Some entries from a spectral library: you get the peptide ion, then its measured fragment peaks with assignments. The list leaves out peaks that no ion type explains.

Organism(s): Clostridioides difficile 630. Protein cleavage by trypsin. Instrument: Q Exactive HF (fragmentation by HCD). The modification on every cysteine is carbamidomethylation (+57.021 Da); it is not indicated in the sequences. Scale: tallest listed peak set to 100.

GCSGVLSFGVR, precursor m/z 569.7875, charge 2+
120.081|29 (immonium F)
133.044|4 (immonium C(cam))
175.119|19 (y1+)
190.064|7 (a2+)
201.124|5 (internal LS)
218.059|19 (b2+)
226.119|7 (internal SGV-H2O)
244.131|6 (internal SGV)
331.209|7 (y3+)
344.104|3 (b4-H2O+)
478.278|13 (y4+)
565.311|54 (y5+)
678.394|98 (y6+)
777.463|15 (y7+)
834.488|48 (y8+)
921.516|100 (y9+)
Confidence: 99%

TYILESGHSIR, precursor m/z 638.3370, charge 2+
102.056|1 (immonium E)
110.072|2 (immonium H)
136.076|20 (immonium Y)
175.119|8 (y1+)
199.181|12 (internal IL-CO)
215.139|9 (internal LE-CO)
217.082|3 (internal ES)
225.124|1 (internal LE-H2O)
227.176|6 (internal IL)
237.124|100 (a2+)
243.134|6 (internal LE)
249.161|5 (internal YI-CO)
265.118|77 (b2+)
277.155|3 (internal YI)
288.203|3 (y2+)
328.678|2 (y6++)
375.235|6 (y3+)
378.202|21 (b3+)
384.193|2 (y7-H2O++)
393.197|3 (y7++)
449.741|8 (y8++)
506.286|7 (y9++)
512.294|6 (y4+)
569.317|14 (y5+)
656.348|45 (y6+)
767.385|5 (y7-H2O+)
768.371|3 (y7-NH3+)
785.390|59 (y7+)
880.465|4 (y8-H2O+)
881.448|3 (y8-NH3+)
898.475|79 (y8+)
993.548|3 (y9-H2O+)
1011.560|42 (y9+)
Confidence: 99%

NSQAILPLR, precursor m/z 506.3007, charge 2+
101.072|23 (immonium Q)
172.108|2 (internal QA-CO)
174.088|15 (a2+)
175.119|25 (y1+)
183.149|2 (internal LP-CO)
184.072|2 (b2-H2O+)
185.056|2 (b2-NH3+)
185.128|2 (internal AI)
200.103|5 (internal QA)
202.082|16 (b2+)
211.145|2 (internal LP)
216.098|14 (internal SQ)
287.135|5 (internal SQA)
312.131|11 (b3-H2O+)
313.113|9 (b3-NH3+)
313.187|3 (internal QAI)
330.142|20 (b3+)
368.231|18 (y3-NH3+)
383.166|2 (b4-H2O+)
384.151|3 (b4-NH3+)
385.255|55 (y3+)
401.178|16 (b4+)
481.313|5 (y4-NH3+)
498.341|59 (y4+)
611.426|77 (y5+)
682.462|100 (y6+)
793.495|14 (y7-NH3+)
810.520|31 (y7+)
Confidence: 99%

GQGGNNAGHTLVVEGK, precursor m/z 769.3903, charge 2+
110.071|4 (immonium H)
129.066|4 (internal AG)
129.102|45 (y1-H2O+)
130.086|15 (y1-NH3+)
147.113|22 (y1+)
169.061|22 (b2-NH3+)
186.088|25 (b2+)
186.125|19 (y2-H2O+)
187.108|5 (y2-NH3+)
204.134|100 (y2+)
229.093|4 (internal NN)
243.109|11 (b3+)
315.167|52 (y3-H2O+)
333.178|63 (y3+)
397.144|4 (b5-NH3+)
414.174|6 (b5+)
432.246|57 (y4+)
510.202|14 (b6-H2O+)
511.189|5 (b6-NH3+)
531.316|24 (y5+)
582.228|4 (b7-NH3+)
644.392|17 (y6+)
668.337|12 (y14-NH3++)
676.847|20 (y14++)
745.444|17 (y7+)
760.879|19 (precursor-NH3++)
776.311|4 (b9-NH3+)
793.336|10 (b9+)
877.358|5 (b10-NH3+)
882.499|19 (y8+)
894.376|14 (b10+)
939.523|43 (y9+)
979.468|5 (a11+)
989.454|4 (b11-H2O+)
990.436|9 (b11-NH3+)
1007.467|20 (b11+)
1010.566|21 (y10+)
1078.536|5 (a12+)
1088.536|4 (b12-H2O+)
1089.505|16 (b12-NH3+)
1106.531|31 (b12+)
1124.599|10 (y11+)
1188.566|6 (b13-NH3+)
1205.612|17 (b13+)
1334.656|17 (b14+)
1352.677|17 (y14+)
Confidence: 99%

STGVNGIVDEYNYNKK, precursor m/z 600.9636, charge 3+
129.102|100 (y1-H2O+)
130.086|14 (y1-NH3+)
136.076|87 (immonium Y)
147.113|25 (y1+)
161.092|57 (a2+)
171.077|26 (b2-H2O+)
189.087|39 (b2+)
228.098|47 (b3-H2O+)
246.108|13 (b3+)
271.142|8 (internal GVN)
285.155|38 (internal NGI)
328.161|18 (internal GVNG)
389.251|18 (y3+)
537.251|11 (y8++)
552.309|16 (y4+)
586.784|11 (y9++)
666.361|23 (y5+)
829.421|35 (y6+)
941.444|7 (y7-NH3+)
958.465|23 (y7+)
1056.466|14 (y8-NH3+)
1073.490|65 (y8+)
1155.537|13 (y9-NH3+)
1172.558|79 (y9+)
Confidence: 99%

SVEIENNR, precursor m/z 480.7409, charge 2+
102.055|6 (immonium E)
158.093|2 (y1-NH3+)
159.113|100 (a2+)
169.097|2 (b2-H2O+)
175.119|9 (y1+)
187.108|27 (b2+)
215.139|5 (internal EI-CO)
225.124|1 (internal EI-H2O)
243.134|2 (internal EI)
272.135|4 (y2-NH3+)
289.162|4 (y2+)
316.150|7 (b3+)
386.180|3 (y3-NH3+)
403.206|14 (y3+)
514.238|5 (y4-H2O+)
515.222|4 (y4-NH3+)
532.248|25 (y4+)
645.333|34 (y5+)
756.364|12 (y6-H2O+)
774.374|60 (y6+)
Confidence: 99%